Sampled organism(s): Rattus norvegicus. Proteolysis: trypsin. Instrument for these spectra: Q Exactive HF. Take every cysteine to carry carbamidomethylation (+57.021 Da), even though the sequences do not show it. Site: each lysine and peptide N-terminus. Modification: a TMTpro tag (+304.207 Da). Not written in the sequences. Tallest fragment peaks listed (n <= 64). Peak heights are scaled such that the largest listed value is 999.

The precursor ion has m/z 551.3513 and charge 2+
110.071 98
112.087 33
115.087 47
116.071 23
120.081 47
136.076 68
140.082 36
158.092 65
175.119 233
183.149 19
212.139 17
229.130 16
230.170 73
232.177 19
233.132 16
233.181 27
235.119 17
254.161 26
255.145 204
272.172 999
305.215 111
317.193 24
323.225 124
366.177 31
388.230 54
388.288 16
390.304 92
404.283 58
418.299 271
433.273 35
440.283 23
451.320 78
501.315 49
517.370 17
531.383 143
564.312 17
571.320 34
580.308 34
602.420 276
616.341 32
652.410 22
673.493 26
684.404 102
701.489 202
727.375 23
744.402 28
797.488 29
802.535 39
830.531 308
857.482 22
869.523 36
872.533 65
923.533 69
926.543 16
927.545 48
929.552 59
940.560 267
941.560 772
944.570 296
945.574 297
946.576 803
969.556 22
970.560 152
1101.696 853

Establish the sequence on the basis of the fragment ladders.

The neutral mass is 1100.688 Da for the 2+ precursor at m/z 551.3513.

In the y series, reading runs from the C-terminus and begins at water plus a proton (19.018):
y1 175.119: +156.101 = R
y2 272.172: +97.053 = P
y 571.320: +299.148 = perhaps L/I + W (order unknown)
y 684.404: +113.084 = L/I
From the last y ion up to MH+: 417.29 = L/I with the terminal +304.21

Take a proton (1.007) as the start and read the b series from the N-terminus:
b1 418.299: +417.292 = L/I with the terminal +304.21
b2 531.383: +113.084 = L/I
b3 602.420: +71.037 = A
b4 701.489: +99.069 = V
b5 830.531: +129.042 = E
End of the b ladder to MH+ - H2O: 253.15 = perhaps P + R (order unknown)

The matched sequence, ILAVEPR, has a theoretical mass of 1100.688 Da. The masses do not tell L from I, so that choice is not read from the ladders.

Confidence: 0.99
Interpreted peaks:
112.087 imm(R-NH3)
158.092 y1-NH3
175.119 y1
254.161 y2-H2O
255.145 y2-NH3
272.172 y2
305.215 intact tag
390.304 a1
418.299 b1
531.383 b2
571.320 y5
602.420 b3
673.493 a4
684.404 y6
701.489 b4
802.535 a5
830.531 b5
1101.696 p